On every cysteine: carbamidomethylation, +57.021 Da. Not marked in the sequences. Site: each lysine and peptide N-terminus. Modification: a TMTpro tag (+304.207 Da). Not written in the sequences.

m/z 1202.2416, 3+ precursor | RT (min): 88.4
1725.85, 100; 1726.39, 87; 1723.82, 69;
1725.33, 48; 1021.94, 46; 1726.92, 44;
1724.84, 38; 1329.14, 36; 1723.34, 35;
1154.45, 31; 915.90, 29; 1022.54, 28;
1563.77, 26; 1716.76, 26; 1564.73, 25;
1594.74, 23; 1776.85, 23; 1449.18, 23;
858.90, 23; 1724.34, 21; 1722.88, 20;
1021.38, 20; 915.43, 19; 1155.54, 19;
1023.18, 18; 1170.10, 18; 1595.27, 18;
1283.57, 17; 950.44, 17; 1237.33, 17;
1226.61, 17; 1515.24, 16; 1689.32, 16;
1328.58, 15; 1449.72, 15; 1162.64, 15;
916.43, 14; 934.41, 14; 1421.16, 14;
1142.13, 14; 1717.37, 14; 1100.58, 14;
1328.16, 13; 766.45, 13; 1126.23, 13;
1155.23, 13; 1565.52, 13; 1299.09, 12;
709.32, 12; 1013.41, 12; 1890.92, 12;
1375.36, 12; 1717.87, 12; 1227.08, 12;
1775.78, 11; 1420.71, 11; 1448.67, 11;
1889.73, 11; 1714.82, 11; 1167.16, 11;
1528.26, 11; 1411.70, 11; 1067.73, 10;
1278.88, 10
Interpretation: LCMGPSPNLCEPN(deam)NKEGYYGYTGAFR
Confidence: low, 40%
Next best: LCMGPSPN(deam)LCEPNNKEGYYGYTGAFR, very low, 35%; LCMGPSPNLCEPNN(deam)KEGYYGYTGAFR, very low, 10%
The peaks do not settle the modification site.
Peak assignments under the best match:
* 1021.94 = y15(2+)
* 1154.45 = y10
* 915.90 = y13(2+)
* 1563.77 = b11
* 1564.73 = b11 13C
* 1449.18 = y23(2+)
* 1283.57 = y11
* 950.44 = b6
* 1328.58 = y20(2+)
* 934.41 = y8
* 766.45 = b4
* 709.32 = b3
* 1890.92 = b14 13C
* 1775.78 = b13
* 1889.73 = b14

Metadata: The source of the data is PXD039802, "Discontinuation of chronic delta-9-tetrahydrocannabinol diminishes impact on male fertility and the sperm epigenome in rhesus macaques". The sample was taken from Macaca mulatta. Conditions of this sample: run type: fraction series; material: seminal fluid; mixed conditions: pre-THC, moderate THC, heavy THC and post-discontinuation samples plus pooled reference. Protein cleavage by trypsin. The mass spectrometer used for acquisition was Orbitrap Fusion. The fragment scans are low resolution (about ±0.5 m/z).